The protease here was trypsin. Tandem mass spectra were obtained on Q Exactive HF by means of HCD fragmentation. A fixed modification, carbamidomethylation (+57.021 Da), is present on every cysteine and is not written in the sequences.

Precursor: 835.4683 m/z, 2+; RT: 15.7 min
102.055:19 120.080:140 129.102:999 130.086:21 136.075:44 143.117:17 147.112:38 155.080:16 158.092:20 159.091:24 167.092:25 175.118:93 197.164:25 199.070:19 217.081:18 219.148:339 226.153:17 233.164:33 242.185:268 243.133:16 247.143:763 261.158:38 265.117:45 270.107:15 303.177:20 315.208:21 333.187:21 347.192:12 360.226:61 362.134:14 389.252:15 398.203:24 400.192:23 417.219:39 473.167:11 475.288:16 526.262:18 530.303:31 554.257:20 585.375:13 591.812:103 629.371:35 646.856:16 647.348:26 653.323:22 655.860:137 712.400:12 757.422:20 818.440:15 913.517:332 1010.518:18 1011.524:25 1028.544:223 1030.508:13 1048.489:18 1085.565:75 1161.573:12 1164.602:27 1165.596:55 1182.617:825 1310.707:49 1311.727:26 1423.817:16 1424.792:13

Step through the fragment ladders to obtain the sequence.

Precursor at m/z 835.4683 and 2+, hence neutral mass 1668.922 Da.

Reading the y ions from the C-terminus, with water plus a proton (19.018) as the start:
y1 175.118: +156.100 = R
y2 303.177: +128.059 = Q
y3 417.219: +114.042 = N
y4 530.303: +113.084 = L/I
y5 629.371: +99.068 = V
y ion 913.517: +284.146 = a mass that would fit F + H, or Q + R
y ion 1028.544: +115.027 = a mass that would fit D
y ion 1085.565: +57.021 = G
y ion 1182.617: +97.052 = P
y ion 1310.707: +128.090 = K
Subtract the last y ion from the whole peptide (MH+): 359.22 = a stretch of undetermined residues

b ions, from the N-terminus, starting at a proton (1.007):
b2 247.143: +246.136 = a mass that would fit F + V
b3 360.226: +113.083 = L/I
b5 585.375: +225.149 = a mass that would fit K + P
b7 757.422: +172.047 = a mass that would fit D + G

The steps fix (246.136 Da)LKPG(115.027 Da)(284.146 Da)VLNQR, where a mass stands for residues that they leave open. L stands for leucine or isoleucine, which have the same mass.

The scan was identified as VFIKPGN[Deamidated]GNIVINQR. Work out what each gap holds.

The gap of 246.136 is VF, calculated 246.137.
The gap of 115.027 is N[Deamidated], calculated 115.027.
The gap of 284.146 is GNI, calculated 284.148.
Total: 1668.931 Da calculated, 1668.922 Da from the precursor.

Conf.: 99%
Peak labels: 120.080 immonium F, 155.080 int PG, 158.092 y1-NH3, 175.118 y1, 219.148 a2, 226.153 int KP, 233.164 int FI-CO, 242.185 int IK, 247.143 b2, 261.158 int FI, 270.107 int PGN[Deamidated], 303.177 y2, 360.226 b3, 389.252 int FIK, 398.203 int KPGN[Deamidated], 400.192 y3-NH3, 417.219 y3, 530.303 y4, 554.257 int PGN[Deamidated]GNI, 585.375 b5, 591.812 y11 2+, 629.371 y5, 647.348 y12-NH3 2+, 655.860 y12 2+, 712.400 y13 2+, 757.422 b7, 913.517 y8, 1011.524 y9-NH3, 1028.544 y9, 1085.565 y10, 1165.596 y11-NH3, 1182.617 y11, 1310.707 y12